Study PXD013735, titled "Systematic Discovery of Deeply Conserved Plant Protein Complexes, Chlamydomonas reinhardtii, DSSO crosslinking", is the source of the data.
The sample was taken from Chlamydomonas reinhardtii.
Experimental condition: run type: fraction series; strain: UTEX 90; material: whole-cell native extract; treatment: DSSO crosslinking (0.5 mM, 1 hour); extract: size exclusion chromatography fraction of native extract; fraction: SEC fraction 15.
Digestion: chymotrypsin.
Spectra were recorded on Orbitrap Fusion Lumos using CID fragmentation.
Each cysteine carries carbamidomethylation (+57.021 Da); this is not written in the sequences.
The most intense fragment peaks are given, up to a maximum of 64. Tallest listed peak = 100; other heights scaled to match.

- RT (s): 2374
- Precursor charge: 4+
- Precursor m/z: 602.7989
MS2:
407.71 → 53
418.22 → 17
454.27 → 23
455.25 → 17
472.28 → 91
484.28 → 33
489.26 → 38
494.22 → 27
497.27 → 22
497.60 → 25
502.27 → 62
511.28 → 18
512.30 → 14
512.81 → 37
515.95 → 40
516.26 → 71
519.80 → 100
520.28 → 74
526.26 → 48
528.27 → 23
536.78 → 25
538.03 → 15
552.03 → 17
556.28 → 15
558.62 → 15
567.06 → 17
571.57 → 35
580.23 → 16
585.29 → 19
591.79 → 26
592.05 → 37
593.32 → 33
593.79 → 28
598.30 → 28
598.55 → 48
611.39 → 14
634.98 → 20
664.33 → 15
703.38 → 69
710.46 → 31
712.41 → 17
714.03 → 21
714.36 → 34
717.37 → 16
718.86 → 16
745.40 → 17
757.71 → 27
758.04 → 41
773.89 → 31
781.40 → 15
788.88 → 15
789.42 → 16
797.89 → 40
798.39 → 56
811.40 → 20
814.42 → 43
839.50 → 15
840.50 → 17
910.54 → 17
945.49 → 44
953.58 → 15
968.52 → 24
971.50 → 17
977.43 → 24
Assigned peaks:
- y3 +GRW, 418.22
- y4 +A, 489.26
- y6 +DI, 717.37
- y7 +P, 814.42
- y7(2+), 407.71
- y19(3+), 714.03
- y20(3+) +M, 757.71
- b14(2+), 797.89
- b18(3+), 664.33
- b14-H2O(2+), 788.88
- p-H2O(4+), 598.30
- p-NH3(4+), 598.55
- y19(3+)+i, 714.36
- y20(3+)+i, 758.04
- b14(2+)+i, 798.39
Suggested sequence: HMERLAEQEKSGPTPDIAGRW (confidence 90%)
Mods: none; Theoretical neutral mass: 2407.1703 Da; Precursor mass error: -1.6 ppm; Share of listed intensity explained: 25%; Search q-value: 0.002; Residues the ladder does not order: E3-T14, D16-I17, G19-W21